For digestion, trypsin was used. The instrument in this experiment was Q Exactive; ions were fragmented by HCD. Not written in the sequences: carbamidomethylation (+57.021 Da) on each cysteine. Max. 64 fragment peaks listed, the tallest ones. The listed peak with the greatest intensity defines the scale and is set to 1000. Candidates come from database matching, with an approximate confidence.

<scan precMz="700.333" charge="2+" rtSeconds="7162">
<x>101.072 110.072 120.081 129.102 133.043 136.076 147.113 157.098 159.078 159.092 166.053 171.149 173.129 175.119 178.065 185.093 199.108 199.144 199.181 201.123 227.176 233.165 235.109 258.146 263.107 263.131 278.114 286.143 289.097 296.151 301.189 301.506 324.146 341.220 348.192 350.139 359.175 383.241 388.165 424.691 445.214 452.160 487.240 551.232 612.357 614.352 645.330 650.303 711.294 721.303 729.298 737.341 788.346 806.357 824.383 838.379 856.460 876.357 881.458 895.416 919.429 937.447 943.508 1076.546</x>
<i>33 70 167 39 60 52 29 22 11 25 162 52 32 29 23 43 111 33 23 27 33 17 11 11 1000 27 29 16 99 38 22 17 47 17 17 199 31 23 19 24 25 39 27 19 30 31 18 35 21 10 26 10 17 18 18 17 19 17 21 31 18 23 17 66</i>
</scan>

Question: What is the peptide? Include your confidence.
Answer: VVCQYSSLLSPM[+15.9949]
Match probability: 99%

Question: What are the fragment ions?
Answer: 166.053 [y1], 263.107 [y2], 350.139 [y3], 199.144 [b2], 359.175 [b3], 650.303 [b5], 937.447 [b8], 199.108 [y2-CH4SO], 445.214 [y4-H2O], 645.330 [y6-H2O], 806.357 [b7-H2O], 919.429 [b8-H2O], 171.149 [a2], 157.098 [int SP-CO], 173.129 [int SL-CO], 185.093 [int SP], 199.181 [int LL-CO], 201.123 [int SL], 227.176 [int LL], 289.097 [int CQ], 388.165 [int VCQ], 452.160 [int CQY], 551.232 [int VCQY], 101.072 [immonium Q], 133.043 [immonium C(cam)], 136.076 [immonium Y]

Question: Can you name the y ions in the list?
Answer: y1, y2 and y3.

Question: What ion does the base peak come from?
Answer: m/z 263.107 is identified as y2, representing the last 2 residues (PM), charge 1+.

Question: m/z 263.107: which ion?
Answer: The ion at m/z 263.107 is y2, corresponding to the last 2 residues (PM), charge 1+.